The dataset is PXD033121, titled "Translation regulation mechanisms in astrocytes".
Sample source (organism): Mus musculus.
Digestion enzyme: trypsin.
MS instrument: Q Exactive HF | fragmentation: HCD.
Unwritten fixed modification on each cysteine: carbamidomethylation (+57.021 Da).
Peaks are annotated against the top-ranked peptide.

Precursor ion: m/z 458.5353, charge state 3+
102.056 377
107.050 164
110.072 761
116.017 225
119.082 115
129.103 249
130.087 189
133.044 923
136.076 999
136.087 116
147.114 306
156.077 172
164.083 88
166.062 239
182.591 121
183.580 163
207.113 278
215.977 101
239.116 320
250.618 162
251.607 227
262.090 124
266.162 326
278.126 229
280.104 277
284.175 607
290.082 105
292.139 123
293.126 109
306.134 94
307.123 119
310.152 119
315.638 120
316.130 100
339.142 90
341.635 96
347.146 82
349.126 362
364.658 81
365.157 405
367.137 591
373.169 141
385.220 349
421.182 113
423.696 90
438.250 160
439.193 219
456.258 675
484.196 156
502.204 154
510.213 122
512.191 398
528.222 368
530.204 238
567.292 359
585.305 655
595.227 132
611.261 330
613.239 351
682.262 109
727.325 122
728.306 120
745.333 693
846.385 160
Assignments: E immonium 102.056; H immonium 110.072; y1-H2O 129.103; y1-NH3 130.087; C(cam) immonium 133.044; Y immonium 136.076; a1 136.087; y1 147.114; b1 164.083; internal TH 239.116; y2-H2O 266.162; b2 278.126; y2 284.175; internal CE 290.082; b5-H2O++ 306.134; internal ATH 310.152; b3-H2O 347.146; y6-NH3++ 364.658; b3 365.157; y6++ 373.169; y3 385.220; y7++ 423.696; y4-H2O 438.250; internal EATH 439.193; y4 456.258; b4-H2O 510.213; b4 528.222; y5-H2O 567.292; y5 585.305; b5-H2O 611.261; y6-H2O 727.325; y6-NH3 728.306; y6 745.333; y7 846.385
Peptide matches:
1. [Delta:H(2)C(2)]-HNSYTCEATHK 90%
Modified residues: an acetaldehyde adduct on the N-terminus | Bonds covered: 10 of 10 | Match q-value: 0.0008 | Neutral mass: 1372.584 Da | Order taken from the database: none